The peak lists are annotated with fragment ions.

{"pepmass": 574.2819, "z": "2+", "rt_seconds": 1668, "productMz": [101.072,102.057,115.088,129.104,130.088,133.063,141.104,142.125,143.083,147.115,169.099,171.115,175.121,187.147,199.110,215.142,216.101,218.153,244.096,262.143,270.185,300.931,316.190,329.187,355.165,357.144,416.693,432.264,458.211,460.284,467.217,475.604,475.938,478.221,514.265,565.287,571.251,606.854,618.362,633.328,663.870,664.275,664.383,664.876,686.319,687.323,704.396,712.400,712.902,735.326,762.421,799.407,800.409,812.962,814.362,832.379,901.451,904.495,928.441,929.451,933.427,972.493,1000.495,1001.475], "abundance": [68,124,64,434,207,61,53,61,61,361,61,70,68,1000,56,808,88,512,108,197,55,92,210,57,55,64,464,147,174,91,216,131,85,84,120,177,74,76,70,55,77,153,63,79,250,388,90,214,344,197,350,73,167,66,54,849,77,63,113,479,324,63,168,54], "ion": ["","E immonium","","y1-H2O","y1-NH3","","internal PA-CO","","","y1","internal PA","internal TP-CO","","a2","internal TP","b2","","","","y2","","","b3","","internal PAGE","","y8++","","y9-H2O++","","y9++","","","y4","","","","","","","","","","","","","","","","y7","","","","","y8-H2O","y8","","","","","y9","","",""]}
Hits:
* TLTPAGETDDK (near certain, 99%)
Elemental formula: C47H78N12O21 | Calculated monoisotopic mass: 1146.5404 Da | Precursor mass error: +7.7 ppm | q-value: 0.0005 | Neutral mass: 1146.549 Da

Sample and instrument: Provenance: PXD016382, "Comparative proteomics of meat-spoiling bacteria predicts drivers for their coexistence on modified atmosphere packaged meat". Conditions of this sample: material: bacterial cells; medium: meat simulation medium; time: exponential growth phase. Digestion of the proteins employed trypsin. Acquired on Q Exactive HF-X with HCD.